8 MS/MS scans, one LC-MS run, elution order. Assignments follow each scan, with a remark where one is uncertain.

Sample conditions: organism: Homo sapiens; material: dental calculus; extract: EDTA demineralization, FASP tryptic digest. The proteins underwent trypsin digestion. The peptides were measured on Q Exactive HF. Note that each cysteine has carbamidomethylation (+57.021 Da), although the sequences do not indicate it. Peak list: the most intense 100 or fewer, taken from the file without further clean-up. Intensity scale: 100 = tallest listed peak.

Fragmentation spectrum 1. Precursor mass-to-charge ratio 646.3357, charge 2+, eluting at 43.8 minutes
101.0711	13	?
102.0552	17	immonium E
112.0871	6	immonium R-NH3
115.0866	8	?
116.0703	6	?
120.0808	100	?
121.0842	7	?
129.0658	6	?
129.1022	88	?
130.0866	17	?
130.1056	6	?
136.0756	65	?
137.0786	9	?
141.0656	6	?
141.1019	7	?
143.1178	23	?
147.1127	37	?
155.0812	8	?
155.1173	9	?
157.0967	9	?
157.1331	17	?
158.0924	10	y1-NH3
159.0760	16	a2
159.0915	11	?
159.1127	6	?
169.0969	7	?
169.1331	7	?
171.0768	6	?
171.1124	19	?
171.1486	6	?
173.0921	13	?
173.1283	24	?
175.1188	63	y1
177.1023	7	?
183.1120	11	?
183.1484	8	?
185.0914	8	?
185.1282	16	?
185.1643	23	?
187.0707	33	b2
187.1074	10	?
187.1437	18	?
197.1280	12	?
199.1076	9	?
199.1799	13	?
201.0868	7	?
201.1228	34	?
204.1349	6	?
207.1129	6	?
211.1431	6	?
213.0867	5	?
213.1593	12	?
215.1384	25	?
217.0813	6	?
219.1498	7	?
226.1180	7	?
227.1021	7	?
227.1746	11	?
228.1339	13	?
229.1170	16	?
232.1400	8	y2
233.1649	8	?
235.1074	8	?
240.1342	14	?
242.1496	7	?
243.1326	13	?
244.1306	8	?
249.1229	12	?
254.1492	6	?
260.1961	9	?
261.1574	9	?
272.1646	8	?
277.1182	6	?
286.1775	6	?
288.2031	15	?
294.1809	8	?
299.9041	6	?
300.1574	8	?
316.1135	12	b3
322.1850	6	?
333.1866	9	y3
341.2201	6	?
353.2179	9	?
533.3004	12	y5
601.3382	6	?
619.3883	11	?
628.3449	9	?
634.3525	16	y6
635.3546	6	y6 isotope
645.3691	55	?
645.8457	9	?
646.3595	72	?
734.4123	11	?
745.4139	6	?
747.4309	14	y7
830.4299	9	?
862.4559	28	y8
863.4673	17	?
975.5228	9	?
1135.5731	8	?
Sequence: GEEIDLTSITGR as its M+1 isotope [confident]
Elemental formula: C53H91N15O22
Cleavages seen: 9 of 11
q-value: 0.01
Stretches of unproven order: G1-E2, S8-I9

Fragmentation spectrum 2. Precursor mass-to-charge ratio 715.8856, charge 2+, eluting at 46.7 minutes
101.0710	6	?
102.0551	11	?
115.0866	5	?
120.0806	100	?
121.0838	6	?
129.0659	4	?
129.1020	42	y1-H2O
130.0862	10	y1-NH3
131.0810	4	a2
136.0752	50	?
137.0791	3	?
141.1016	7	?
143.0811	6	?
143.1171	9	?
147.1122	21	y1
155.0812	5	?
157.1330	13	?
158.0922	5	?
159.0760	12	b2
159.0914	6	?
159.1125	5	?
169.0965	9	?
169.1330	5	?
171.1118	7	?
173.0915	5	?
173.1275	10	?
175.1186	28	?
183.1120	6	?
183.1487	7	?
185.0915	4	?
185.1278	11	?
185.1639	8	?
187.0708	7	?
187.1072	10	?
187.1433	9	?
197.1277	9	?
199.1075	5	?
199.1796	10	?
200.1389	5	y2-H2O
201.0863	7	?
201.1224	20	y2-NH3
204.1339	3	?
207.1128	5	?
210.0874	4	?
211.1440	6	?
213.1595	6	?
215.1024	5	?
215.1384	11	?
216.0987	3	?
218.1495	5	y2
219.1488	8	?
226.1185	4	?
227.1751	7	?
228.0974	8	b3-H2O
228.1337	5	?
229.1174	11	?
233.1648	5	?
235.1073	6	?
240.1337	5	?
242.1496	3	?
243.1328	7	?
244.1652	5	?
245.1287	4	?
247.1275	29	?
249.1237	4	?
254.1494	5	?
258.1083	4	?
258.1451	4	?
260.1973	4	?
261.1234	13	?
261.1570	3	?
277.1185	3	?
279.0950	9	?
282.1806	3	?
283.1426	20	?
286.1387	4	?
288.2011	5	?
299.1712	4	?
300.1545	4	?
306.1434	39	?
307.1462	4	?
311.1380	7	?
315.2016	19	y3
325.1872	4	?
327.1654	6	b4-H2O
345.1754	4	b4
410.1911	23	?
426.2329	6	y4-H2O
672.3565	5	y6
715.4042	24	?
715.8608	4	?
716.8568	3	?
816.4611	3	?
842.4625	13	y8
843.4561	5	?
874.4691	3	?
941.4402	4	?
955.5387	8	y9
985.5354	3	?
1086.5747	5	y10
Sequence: ASSVMLGLDIQ[Deamidated]PAK [probable]
Elemental formula: C62H107N15O21S
Cleavages seen: 8 of 13
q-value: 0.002
Stretches of unproven order: A1-S2, S3-V4, G7-L8, D9-Q11

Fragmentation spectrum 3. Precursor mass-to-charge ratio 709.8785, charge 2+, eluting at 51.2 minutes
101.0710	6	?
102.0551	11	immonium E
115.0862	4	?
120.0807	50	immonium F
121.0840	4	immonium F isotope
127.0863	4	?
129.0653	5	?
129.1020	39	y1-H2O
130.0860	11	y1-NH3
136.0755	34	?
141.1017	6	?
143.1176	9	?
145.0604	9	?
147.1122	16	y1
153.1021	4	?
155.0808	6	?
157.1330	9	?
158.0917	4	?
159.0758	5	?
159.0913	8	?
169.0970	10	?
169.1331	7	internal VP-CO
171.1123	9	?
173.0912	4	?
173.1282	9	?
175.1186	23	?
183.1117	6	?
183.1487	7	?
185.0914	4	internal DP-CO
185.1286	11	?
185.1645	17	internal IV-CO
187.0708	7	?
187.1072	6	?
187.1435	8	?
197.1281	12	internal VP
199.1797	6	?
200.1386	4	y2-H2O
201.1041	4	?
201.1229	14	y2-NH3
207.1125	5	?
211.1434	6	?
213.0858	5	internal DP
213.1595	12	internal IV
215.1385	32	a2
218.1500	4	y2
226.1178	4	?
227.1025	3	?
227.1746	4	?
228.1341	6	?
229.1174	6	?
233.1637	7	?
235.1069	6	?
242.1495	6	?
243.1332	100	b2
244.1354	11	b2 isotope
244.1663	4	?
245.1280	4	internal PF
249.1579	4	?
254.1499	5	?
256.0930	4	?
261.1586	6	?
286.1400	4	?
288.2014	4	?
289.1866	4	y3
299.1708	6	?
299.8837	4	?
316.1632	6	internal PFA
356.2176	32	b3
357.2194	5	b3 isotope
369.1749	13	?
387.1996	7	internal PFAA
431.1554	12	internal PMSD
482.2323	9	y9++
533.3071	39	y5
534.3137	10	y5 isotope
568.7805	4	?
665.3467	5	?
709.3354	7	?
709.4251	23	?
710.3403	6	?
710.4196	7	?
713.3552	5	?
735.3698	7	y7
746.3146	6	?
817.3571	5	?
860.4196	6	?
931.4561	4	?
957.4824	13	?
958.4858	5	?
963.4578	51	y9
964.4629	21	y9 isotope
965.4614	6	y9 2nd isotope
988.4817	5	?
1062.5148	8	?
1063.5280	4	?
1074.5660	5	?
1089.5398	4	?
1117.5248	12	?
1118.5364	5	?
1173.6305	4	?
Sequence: LEIVPMSDPFAAK as its M+1 isotope [confident]
Elemental formula: C65H104N14O19S
Cleavages seen: 8 of 12
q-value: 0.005
Stretches of unproven order: L1-E2, P5-M6, S7-D8, P9-F10

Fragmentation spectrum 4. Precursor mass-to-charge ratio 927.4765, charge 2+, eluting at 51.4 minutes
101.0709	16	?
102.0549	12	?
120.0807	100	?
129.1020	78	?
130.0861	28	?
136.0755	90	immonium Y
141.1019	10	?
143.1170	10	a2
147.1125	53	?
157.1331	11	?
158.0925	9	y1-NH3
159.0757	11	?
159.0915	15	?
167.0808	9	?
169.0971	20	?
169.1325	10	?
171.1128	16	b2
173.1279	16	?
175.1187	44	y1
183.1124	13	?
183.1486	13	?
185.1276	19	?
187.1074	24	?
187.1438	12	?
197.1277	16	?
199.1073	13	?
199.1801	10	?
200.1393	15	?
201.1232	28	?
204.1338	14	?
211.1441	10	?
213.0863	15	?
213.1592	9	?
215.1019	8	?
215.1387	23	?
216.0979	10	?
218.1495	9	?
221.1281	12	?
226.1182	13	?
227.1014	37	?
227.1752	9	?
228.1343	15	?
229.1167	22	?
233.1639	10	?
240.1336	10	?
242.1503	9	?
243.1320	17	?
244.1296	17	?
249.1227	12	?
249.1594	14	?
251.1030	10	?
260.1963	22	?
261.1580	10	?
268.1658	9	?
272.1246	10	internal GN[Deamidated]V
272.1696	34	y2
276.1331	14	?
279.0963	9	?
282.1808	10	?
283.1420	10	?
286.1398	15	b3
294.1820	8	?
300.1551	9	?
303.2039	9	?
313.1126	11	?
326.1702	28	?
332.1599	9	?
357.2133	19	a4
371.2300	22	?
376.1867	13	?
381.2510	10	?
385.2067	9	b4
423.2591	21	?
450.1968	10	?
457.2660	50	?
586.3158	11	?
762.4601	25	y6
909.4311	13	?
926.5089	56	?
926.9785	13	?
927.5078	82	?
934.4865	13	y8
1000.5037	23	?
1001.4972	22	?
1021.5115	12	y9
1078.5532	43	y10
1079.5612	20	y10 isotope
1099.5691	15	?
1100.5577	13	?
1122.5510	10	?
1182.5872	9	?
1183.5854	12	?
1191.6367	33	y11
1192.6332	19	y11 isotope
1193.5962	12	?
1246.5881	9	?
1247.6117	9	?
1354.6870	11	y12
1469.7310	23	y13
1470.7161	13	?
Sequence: IGN[Deamidated]VN[Deamidated]YLGSGDYITIPR [likely]; or IGN[Deamidated]VNYLGSGDYITIPR as its M+1 isotope [unlikely]
The extra dalton could be deamidation or an isotope peak.

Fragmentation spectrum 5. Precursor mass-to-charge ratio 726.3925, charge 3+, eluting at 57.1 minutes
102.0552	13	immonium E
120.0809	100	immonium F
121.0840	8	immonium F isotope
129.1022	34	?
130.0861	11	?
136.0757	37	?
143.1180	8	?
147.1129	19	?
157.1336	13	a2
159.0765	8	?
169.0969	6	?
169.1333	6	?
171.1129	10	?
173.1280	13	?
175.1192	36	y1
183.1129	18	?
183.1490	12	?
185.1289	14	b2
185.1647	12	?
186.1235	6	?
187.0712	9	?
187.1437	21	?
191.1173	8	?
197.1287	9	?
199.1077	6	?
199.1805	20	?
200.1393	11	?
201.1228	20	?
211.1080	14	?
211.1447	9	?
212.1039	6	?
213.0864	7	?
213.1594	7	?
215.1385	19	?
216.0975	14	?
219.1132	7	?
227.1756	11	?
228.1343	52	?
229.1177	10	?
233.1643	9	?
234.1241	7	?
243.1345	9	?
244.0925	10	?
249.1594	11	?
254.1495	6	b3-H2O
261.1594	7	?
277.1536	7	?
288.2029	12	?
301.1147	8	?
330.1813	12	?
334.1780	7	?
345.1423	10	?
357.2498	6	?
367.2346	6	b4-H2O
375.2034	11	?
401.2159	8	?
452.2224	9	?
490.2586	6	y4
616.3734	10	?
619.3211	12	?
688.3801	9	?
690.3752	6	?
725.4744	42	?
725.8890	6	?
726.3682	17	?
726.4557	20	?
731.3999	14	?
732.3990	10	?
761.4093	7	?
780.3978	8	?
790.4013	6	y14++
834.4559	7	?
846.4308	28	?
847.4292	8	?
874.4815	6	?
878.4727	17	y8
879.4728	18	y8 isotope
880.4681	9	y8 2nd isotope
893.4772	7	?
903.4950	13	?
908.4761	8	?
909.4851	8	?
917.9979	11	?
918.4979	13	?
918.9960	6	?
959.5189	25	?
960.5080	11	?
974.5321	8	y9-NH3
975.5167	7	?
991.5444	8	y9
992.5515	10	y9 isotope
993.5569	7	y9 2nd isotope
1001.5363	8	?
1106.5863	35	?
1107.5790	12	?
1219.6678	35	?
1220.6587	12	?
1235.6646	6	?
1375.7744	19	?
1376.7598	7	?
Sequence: ALSLVIPEM[Oxidation]QSIGFIAESVR as its M+1 isotope [possible]

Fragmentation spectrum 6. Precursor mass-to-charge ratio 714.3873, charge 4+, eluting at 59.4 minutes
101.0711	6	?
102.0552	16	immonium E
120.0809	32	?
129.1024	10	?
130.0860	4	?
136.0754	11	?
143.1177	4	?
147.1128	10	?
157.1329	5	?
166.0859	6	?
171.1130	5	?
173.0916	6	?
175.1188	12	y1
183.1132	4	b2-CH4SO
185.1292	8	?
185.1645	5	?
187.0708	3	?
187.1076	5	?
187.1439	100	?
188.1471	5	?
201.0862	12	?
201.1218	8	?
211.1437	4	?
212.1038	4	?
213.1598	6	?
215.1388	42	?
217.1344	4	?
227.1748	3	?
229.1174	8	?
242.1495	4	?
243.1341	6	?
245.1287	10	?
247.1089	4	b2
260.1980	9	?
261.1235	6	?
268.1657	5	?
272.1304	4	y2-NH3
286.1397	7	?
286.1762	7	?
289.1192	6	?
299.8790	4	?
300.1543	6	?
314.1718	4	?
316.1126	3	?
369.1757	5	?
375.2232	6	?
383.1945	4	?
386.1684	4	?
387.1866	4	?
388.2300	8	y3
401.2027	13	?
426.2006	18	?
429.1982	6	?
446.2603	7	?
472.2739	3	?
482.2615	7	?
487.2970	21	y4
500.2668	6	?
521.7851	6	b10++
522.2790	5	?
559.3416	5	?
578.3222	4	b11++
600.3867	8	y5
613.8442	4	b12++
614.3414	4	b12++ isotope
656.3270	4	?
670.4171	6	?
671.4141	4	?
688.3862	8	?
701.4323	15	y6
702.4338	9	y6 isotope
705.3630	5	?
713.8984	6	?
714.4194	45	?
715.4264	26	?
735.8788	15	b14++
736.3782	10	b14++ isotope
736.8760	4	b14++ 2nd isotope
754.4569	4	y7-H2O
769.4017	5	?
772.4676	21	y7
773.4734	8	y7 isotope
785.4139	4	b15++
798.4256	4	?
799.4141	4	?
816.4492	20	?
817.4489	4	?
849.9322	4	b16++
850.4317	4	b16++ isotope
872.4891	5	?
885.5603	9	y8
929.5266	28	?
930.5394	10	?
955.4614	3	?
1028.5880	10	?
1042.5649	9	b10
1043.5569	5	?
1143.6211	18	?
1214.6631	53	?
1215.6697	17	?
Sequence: VM[Oxidation]Q[Deamidated]SGKPLAIIAEDVEAEALATLVVNR [probable]
Elemental formula: C124H212N32O42S
Cleavages seen: 14 of 26
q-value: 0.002
Stretches of unproven order: V1-M2, Q3-I10, E13-D14, A17-A19, V25-N26

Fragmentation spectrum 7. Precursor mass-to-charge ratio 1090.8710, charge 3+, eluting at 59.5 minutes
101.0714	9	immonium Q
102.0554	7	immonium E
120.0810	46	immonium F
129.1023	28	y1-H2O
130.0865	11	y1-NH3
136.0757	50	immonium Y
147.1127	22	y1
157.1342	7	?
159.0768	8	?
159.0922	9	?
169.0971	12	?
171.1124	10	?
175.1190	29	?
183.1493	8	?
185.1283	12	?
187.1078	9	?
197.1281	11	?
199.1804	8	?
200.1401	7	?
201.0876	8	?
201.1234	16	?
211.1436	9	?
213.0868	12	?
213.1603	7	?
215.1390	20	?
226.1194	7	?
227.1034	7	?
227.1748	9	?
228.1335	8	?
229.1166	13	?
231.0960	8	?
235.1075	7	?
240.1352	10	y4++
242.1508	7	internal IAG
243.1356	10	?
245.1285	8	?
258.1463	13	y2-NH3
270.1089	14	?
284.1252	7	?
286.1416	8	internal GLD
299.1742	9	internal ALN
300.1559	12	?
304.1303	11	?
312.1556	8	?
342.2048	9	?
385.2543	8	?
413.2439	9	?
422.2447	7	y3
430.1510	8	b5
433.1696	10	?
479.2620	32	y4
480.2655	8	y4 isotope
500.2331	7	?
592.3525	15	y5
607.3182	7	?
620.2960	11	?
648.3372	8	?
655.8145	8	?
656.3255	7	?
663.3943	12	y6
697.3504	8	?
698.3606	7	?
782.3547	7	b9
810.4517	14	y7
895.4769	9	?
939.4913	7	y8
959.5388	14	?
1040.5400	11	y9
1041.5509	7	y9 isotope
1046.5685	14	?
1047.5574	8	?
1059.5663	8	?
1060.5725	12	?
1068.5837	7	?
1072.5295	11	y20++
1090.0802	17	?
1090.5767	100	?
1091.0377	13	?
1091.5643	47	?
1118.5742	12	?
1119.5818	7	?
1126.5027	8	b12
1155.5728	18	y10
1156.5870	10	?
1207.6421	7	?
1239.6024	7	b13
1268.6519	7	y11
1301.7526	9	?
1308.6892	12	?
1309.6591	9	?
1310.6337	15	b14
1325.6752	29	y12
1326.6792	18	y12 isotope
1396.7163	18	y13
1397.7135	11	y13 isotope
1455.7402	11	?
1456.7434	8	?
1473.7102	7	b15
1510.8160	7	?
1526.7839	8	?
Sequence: GDGAQ[Deamidated]PAALNTELAYGTEIAGLDTEFALGFQK as its M+1 isotope [possible]; or GDGAQPAALN[Deamidated]TELAYGTEIAGLDTEFALGFQK as its M+1 isotope [unlikely]

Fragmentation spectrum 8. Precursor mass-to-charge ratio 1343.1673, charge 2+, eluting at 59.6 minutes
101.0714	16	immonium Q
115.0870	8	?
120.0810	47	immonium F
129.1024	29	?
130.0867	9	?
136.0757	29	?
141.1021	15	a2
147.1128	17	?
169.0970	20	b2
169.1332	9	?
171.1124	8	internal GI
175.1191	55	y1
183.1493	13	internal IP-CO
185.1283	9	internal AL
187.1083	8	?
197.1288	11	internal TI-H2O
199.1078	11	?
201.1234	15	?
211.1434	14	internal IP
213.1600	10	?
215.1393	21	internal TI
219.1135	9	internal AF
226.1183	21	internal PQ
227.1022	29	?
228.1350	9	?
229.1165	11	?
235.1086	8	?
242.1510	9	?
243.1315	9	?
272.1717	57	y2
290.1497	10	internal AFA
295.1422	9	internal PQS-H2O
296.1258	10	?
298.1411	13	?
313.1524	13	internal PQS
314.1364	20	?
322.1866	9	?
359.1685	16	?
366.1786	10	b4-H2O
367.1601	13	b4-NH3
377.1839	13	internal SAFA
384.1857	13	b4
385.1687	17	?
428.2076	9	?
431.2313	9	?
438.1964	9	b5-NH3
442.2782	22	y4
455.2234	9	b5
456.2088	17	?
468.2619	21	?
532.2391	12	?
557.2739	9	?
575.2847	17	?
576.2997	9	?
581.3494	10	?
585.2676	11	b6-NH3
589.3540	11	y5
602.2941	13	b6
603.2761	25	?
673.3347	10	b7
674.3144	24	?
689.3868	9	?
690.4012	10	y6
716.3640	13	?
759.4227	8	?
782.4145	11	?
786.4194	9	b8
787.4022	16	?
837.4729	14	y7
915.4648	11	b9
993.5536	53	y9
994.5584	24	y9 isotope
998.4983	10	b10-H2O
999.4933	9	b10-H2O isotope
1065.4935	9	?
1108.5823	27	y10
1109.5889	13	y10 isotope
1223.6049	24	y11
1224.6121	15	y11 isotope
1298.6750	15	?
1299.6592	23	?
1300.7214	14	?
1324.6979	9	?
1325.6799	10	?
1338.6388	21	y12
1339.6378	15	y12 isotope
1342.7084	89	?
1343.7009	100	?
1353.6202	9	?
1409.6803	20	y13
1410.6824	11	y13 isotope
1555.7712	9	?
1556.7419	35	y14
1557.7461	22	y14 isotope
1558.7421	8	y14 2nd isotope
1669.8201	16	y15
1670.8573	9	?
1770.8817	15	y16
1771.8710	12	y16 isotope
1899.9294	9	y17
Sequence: APQSAFALQ[Deamidated]TIFADDN[Deamidated]GVFTFGIPR [possible]; or APQ[Deamidated]SAFALQTIFADDN[Deamidated]GVFTFGIPR [possible]
The fragments leave the site open.